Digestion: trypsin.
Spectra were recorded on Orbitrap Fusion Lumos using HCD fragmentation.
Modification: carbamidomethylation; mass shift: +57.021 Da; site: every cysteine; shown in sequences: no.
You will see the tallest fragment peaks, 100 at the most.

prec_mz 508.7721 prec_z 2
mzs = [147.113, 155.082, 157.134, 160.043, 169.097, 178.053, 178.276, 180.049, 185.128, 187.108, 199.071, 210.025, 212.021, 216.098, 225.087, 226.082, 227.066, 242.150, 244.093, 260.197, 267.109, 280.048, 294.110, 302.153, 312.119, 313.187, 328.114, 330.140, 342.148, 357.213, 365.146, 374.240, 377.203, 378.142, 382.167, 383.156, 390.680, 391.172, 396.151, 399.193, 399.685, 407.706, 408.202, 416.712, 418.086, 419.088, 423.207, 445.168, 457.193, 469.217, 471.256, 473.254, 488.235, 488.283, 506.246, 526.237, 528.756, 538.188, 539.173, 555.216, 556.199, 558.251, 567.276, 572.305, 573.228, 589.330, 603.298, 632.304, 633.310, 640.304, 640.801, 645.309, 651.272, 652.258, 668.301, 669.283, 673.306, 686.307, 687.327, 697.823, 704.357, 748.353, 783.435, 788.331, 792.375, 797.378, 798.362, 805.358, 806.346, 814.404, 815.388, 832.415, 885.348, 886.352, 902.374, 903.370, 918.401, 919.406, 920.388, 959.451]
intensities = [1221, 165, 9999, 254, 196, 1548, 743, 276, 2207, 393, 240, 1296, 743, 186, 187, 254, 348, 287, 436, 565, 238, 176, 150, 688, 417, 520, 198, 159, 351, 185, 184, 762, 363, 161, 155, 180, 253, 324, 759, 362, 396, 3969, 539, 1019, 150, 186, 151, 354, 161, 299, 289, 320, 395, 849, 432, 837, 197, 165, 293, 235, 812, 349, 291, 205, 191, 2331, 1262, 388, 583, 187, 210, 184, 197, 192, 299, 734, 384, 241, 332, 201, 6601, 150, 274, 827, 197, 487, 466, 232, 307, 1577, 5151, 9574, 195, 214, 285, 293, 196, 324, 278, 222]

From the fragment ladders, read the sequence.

The precursor is at m/z 508.7721, its charge is 2+, and its neutral mass is 1015.530 Da.

y series, read from the C-terminus, beginning at water plus a proton (19.018):
y1 147.113: +128.095 = K
y2 260.197: +113.084 = L/I
y3 374.240: +114.043 = N
y4 488.283: +114.043 = N
y5 589.330: +101.047 = T
y6 704.357: +115.027 = D
y7 832.415: +128.058 = Q
Remainder from the last y ion to MH+: 184.12 = a mass that would fit A + L/I

Reading the b ions from the N-terminus, with a proton (1.007) as the start:
b2 185.128: +184.121 = a mass that would fit A + L/I
b3 313.187: +128.059 = Q

Result: [184.121 Da]QDTNNLK, incomplete where a mass is shown. Each L may be isoleucine.

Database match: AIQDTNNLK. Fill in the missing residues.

184.121 Da is AI, whose residues add up to 184.121.
The peptide's calculated mass is 1015.530 Da.

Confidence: very high, 99%
Annotation:
y1+	147.113
y2+	260.197
y3+	374.240
y4+	488.283
y5+	589.330
y6+	704.357
y7+	832.415
y7++	416.712
y8++	473.254
b2+	185.128
b3+	313.187
y3-NH3+	357.213
y4-NH3+	471.256
y5-NH3+	572.305
y6-NH3+	687.327
y7-H2O+	814.404
y7-NH3+	815.388
y7-H2O++	407.706
y7-NH3++	408.202
a2+	157.134
internal TN	216.098
internal IQ	242.150
internal TNN	330.140
internal DTNN	445.168
Probable second peptide in the scan: ENSRGFDNPETEK, charge 3, m/z 508.23; its peaks: b2+ 244.093, y3+ 377.203, y4+ 506.246, y5+ 603.298, b7+ 806.346, b8+ 920.388